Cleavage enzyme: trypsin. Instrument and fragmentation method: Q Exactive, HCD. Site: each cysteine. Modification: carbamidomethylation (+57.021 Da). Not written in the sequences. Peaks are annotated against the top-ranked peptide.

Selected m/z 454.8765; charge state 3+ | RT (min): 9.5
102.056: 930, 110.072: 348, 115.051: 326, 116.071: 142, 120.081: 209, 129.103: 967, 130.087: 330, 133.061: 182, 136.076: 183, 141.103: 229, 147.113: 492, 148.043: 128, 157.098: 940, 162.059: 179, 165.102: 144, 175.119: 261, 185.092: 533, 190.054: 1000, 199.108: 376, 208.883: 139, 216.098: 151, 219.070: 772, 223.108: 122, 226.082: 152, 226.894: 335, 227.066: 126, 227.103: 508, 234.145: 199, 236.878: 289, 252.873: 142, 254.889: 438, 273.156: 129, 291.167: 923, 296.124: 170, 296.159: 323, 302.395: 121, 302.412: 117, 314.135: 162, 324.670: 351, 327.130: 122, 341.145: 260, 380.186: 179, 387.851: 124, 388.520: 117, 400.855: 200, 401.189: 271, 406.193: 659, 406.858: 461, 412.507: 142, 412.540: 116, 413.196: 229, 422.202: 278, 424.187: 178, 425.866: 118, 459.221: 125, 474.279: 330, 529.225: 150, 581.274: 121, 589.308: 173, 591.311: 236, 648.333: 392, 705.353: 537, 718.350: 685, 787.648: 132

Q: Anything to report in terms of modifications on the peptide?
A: Yes: a diglycine remnant of ubiquitin on K8.

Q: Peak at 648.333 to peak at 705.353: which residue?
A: The observed gap, 57.020, agrees with the residue mass of glycine (G), 57.021.

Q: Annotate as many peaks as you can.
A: 147.11 y1 +K; 234.15 y2 +S; 291.17 y3 +G; 406.19 y4 +D; 648.33 y5 +K[GG]; 324.67 y5^2; 705.35 y6 +G; 425.87 y11^3; 185.09 b2 +SP; 314.14 b3 +E; 529.23 b5 +NT; 129.10 y1-18; 130.09 y1-17; 273.16 y3-18; 459.22 y8-18^2; 296.12 b3-18; 157.10 a2; 341.15 int. PEN; 102.06 immonium E

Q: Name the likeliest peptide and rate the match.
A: {"SPENTEGK[GG]DGSK": 0.99}